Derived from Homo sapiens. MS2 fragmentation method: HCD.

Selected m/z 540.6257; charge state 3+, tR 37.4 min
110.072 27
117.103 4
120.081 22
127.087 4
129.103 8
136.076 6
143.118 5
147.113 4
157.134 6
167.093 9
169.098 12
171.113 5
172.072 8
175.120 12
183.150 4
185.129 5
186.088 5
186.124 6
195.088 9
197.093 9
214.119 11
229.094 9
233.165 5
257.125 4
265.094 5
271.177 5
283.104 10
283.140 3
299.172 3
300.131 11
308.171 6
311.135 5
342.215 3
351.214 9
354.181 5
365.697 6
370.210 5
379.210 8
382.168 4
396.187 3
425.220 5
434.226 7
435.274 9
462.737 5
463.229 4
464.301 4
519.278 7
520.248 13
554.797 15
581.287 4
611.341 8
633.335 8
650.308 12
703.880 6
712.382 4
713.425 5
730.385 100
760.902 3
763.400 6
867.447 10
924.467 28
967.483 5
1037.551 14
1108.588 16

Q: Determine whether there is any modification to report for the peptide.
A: No, there is none to report.

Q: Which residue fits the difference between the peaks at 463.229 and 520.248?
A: The step is 57.019; glycine (G) has residue mass 57.021 and matches it.

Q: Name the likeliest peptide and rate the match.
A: VNGGAIALGHPLGGSGSR
Conf.: 99%
Other contenders: nothing close

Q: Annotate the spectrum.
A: 110.072 (immonium H); 143.118 (int. LG-CO); 157.134 (int. AI-CO); 167.093 (int. GH-CO); 171.113 (int. LG); 172.072 (int. NG); 175.120 (y1); 185.129 (int. AI); 186.088 (int. GGA); 186.124 (a2); 195.088 (int. GH); 197.093 (b2-NH3); 214.119 (b2); 229.094 (int. NGG); 299.172 (int. GGAI); 300.131 (int. NGGA); 308.171 (int. LGH); 311.135 (b4-NH3); 365.697 (y8²⁺); 379.210 (int. ALGH); 425.220 (y9-H2O²⁺); 434.226 (y9²⁺); 462.737 (y10²⁺); 463.229 (y5); 519.278 (y11²⁺); 520.248 (y6); 554.797 (y12²⁺); 611.341 (y13²⁺); 633.335 (y7); 703.880 (y16²⁺); 712.382 (y8-H2O); 730.385 (y8); 760.902 (y17²⁺); 867.447 (y9); 924.467 (y10); 1037.551 (y11); 1108.588 (y12)

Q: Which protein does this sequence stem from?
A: 3-ketoacyl-CoA thiolase, mitochondrial (ACAA2, P42765), residues 343 to 360.

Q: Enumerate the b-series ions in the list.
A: b2.

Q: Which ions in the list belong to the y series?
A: y1, y5, y6, y7, y8, y9, y10, y11, y12, y13, y16 and y17.